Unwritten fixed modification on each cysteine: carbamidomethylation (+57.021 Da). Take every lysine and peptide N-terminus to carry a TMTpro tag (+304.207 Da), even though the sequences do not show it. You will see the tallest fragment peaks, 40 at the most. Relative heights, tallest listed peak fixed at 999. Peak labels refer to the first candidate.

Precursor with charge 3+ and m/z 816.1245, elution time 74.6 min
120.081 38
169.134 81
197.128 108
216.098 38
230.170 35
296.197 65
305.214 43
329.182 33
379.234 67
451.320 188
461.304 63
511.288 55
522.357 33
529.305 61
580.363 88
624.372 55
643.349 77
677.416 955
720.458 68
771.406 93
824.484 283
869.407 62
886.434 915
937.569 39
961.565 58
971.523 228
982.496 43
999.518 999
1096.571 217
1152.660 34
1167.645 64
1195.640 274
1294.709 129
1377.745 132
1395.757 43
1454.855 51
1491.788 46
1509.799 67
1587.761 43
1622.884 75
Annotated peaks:
* 451.320 = y(1)
* 580.363 = y(2)
* 677.416 = y(3)
* 824.484 = y(4)
* 937.569 = y(5)
* 1152.660 = y(7)
* 529.305 = b(2)
* 643.349 = b(3)
* 771.406 = b(4)
* 886.434 = b(5)
* 999.518 = b(6)
* 1096.571 = b(7)
* 1195.640 = b(8)
* 1294.709 = b(9)
* 1395.757 = b(10)
* 1509.799 = b(11)
* 1622.884 = b(12)
* 869.407 = b(5)-NH3
* 982.496 = b(6)-NH3
* 1377.745 = b(10)-H2O
* 1491.788 = b(11)-H2O
* 971.523 = a(6)
* 1167.645 = a(8)
* 169.134 = internal PV-CO
* 197.128 = internal PV
* 216.098 = internal TN
* 296.197 = internal PVV
* 329.182 = internal TNL
* 511.288 = internal PVVTN
* 624.372 = internal PVVTNL
* 120.081 = Imm-F
* 305.214 = cleaved tag
Proposed sequence: SHNQDIPVVTNLFPEK
Estimated probability: 99%
Runners-up: nothing close
PTMs: only the fixed ones
Monoisotopic mass: 2445.3513 Da
Mass error: +0.1 ppm
Share of listed intensity explained: 93%
Backbone bonds with an ion: 14 of 15
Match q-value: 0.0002
Protein: Sodium-dependent multivitamin transporter (Slc5a6, O70247)
Location: 583-598
Species: Rattus norvegicus
Order not fixed by the main ion series: S1-H2

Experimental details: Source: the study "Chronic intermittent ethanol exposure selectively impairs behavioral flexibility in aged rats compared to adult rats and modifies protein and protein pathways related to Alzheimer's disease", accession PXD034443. Species of origin: Rattus norvegicus. Sample details: material: hippocampus; time: aged (70 weeks old at start); tmt mix: ethanol gavage and water gavage rats; fraction: 6. Digest: trypsin. Acquisition was done on Q Exactive HF.